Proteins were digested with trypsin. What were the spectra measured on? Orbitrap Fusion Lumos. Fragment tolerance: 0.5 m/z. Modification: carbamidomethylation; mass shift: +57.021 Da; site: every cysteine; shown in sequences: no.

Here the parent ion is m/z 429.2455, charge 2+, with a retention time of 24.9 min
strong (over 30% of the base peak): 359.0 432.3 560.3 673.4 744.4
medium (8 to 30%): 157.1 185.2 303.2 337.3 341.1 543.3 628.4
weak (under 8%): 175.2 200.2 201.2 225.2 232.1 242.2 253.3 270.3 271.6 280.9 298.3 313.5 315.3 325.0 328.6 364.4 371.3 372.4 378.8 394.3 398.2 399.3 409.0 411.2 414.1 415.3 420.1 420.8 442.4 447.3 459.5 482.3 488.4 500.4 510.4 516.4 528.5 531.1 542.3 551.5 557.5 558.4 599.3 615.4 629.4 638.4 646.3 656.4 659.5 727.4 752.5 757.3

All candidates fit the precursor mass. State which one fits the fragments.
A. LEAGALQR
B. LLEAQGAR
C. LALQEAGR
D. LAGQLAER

C - LALQEAGR. A count of matched b and y ions gives 7 for A, 4 for B, 12 for C and 8 for D.

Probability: 0.99
Matched peaks: {"157.1": "a2 or y1-H2O", "175.2": "y1", "185.2": "b2", "232.1": "y2", "270.3": "a3", "298.3": "b3", "303.2": "y3", "337.3": "y6++", "432.3": "y4", "542.3": "y5-H2O", "543.3": "y5-NH3", "560.3": "y5", "656.4": "y6-NH3", "673.4": "y6", "727.4": "y7-NH3", "744.4": "y7"}